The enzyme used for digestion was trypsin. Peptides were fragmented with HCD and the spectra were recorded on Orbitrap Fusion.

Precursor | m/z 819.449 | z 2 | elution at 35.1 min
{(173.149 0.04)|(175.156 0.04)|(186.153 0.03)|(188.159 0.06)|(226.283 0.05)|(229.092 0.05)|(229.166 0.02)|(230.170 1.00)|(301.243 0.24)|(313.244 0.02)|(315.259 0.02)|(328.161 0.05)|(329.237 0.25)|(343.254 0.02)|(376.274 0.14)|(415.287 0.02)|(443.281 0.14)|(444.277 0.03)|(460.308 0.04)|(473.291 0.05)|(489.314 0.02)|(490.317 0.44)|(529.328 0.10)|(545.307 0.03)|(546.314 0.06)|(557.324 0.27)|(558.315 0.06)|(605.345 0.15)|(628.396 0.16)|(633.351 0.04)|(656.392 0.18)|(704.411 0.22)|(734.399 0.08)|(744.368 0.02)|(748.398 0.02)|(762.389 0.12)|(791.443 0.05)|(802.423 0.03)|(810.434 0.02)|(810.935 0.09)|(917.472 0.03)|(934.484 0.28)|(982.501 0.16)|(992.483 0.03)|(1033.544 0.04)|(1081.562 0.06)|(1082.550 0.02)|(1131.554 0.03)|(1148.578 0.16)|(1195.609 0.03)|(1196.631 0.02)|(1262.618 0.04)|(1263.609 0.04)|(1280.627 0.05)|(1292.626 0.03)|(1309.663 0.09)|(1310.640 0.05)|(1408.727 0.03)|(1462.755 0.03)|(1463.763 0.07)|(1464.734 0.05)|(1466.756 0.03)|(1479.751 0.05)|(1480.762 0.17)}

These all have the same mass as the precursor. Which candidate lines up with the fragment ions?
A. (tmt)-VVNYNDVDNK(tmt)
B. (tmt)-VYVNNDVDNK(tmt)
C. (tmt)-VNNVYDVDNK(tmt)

C, (tmt)-VNNVYDVDNK(tmt).

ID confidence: 99%
Fragment assignments:
internal NN: 229.092
intact tag: 230.170
a1: 301.243
internal NNV: 328.161
b1: 329.237
y1: 376.274
a2: 415.287
b2: 443.281
y2-NH3: 473.291
y2: 490.317
a3: 529.328
b3: 557.324
y3: 605.345
a4: 628.396
b4: 656.392
y4: 704.411
b5-NH3: 802.423
precursor-H2O++: 810.434
precursor-NH3++: 810.935
b6: 934.484
y6: 982.501
b7: 1033.544
y7: 1081.562
b8-NH3: 1131.554
b8: 1148.578
y8: 1195.609
b9: 1262.618
y9-NH3: 1292.626
y9: 1309.663